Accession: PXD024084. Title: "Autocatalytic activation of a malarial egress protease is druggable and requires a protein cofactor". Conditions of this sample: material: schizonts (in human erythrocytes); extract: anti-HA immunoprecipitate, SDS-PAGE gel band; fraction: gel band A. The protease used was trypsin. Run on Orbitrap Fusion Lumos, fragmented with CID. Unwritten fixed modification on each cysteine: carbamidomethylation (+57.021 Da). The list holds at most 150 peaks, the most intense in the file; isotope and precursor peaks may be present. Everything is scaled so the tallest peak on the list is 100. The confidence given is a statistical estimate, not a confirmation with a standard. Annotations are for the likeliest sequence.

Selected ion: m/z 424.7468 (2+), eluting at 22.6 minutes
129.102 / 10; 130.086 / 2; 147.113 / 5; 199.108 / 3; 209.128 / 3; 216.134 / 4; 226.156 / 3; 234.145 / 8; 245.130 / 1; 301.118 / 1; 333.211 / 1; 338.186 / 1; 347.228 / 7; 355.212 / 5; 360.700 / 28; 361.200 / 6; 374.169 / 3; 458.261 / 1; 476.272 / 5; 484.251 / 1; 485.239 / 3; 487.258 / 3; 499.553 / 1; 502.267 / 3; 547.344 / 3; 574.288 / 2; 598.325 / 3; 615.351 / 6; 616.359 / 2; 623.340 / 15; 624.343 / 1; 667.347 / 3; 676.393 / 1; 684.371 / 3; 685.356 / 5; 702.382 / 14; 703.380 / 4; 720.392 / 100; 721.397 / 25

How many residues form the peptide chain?
7 residues.

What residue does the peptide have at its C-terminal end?
That is lysine (K).

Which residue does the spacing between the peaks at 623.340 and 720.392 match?
Measured gap 97.052 versus residue mass 97.053: a match to proline (P).

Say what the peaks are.
* 147.113 = y1 +K
* 234.145 = y2 +S
* 347.228 = y3 +I
* 476.272 = y4 +E
* 623.340 = y5 +F
* 720.392 = y6 +P
* 360.700 = y6^2+
* 226.156 = b2 +KP
* 502.267 = b4 +FE
* 615.351 = b5 +I
* 702.382 = b6 +S
* 129.102 = y1-H2O
* 130.086 = y1-NH3
* 216.134 = y2-H2O
* 458.261 = y4-H2O
* 209.128 = b2-NH3
* 355.212 = b3-H2O
* 484.251 = b4-H2O
* 485.239 = b4-NH3
* 598.325 = b5-NH3
* 684.371 = b6-H2O
* 685.356 = b6-NH3
* 245.130 = internal PF
* 374.169 = internal PFE
* 487.258 = internal PFEI
* 574.288 = internal PFEIS
* 361.200 = y6^2+ iso1
* 616.359 = b5 iso1
* 624.343 = y5 iso1
* 703.380 = b6 iso1
* 721.397 = y6 iso1

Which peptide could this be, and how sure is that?
KPFEISK, 99%

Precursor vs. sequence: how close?
Calculated m/z 424.7475 implies an error of -1.5 ppm.

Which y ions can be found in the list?
y1, y2, y3, y4, y5 and y6.

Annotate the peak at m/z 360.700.
The peak at m/z 360.700 belongs to y6^2+, i.e. the last 6 residues (PFEISK), charge 2+.